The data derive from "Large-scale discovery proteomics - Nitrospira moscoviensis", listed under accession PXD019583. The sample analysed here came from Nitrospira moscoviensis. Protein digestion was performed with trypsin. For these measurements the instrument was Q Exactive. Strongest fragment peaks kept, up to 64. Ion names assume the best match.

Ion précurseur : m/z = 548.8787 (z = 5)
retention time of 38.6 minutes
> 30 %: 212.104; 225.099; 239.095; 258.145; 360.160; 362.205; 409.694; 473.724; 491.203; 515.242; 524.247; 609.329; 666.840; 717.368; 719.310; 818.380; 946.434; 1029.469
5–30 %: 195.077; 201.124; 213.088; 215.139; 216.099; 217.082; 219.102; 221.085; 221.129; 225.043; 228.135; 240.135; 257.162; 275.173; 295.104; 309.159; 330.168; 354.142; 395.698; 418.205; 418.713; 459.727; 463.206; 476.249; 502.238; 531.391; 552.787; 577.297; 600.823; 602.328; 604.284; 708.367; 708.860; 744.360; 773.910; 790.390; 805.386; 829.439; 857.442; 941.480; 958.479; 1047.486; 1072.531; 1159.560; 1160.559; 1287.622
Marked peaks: y2 (275.173), y3 (362.205), y4 (476.249), y5 (577.297), y9++ (552.787), y10++ (609.329), y11++ (666.840), y12++ (717.368), y13++ (773.910), b2 (225.099), b3 (354.142), b4 (491.203), b5 (604.284), b6 (719.310), b6++ (360.160), b7 (818.380), b7++ (409.694), b8 (946.434), b8++ (473.724), b9 (1047.486), b9++ (524.247), y2-H2O (257.162), y2-NH3 (258.145), y10-NH3++ (600.823), y12-H2O++ (708.367), y12-NH3++ (708.860), b9-H2O (1029.469), b9-H2O++ (515.242), a4 (463.206), a7 (790.390), int. IT (215.139), int. TN (216.099), int. TD (217.082), int. VQ (228.135), int. ITD (330.168)
Peptide matches:
  SHEHIDVQTFITDLERELTNSQK: 0.99
Formula: C117H186N34O42
Monoisotopic mass: 2739.3464 Da
Error: +3.9 ppm
From protein: Penicillin-binding protein activator LpoB (NITMOv2_3177, A0A0K2GF46)
Observed mass: 2739.357 Da